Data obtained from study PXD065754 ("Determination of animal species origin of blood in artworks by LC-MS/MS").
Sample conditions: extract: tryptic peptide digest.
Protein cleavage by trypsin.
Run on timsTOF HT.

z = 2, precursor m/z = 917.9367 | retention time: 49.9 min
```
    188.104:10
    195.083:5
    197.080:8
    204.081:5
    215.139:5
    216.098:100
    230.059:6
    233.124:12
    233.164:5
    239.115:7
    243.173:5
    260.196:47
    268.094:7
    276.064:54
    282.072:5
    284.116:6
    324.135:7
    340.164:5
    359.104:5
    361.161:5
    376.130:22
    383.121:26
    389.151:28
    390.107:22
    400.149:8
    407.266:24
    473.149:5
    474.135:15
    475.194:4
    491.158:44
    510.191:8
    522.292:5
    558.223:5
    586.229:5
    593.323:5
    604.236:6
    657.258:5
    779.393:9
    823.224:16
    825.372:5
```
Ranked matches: {"TNC(+57.02)DLLTTHGEADFLK": "99%"}
Formula: C78H123N21O28S
Calculated monoisotopic mass: 1833.8567 Da
Explained intensity: 74%
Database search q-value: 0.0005
Observed mass: 1833.859 Da
Marked peaks: b2 = 216.098, int(C(+57.02)D) = 276.064, y2 = 260.196, b4 = 491.158, int(C(+57.02)DL) = 389.151, y3 = 407.266, b3 = 376.130, int(NC(+57.02)D) = 390.107, b4-NH3 = 474.135, a2 = 188.104, y7 = 779.393, int(TH) = 239.115, b5 = 604.236, b3-NH3 = 359.104, b5-H2O = 586.229, b4-H2O = 473.149, y5 = 593.323, y4 = 522.292, int(LT) = 215.139, y2-NH3 = 243.173, int(TTH) = 340.164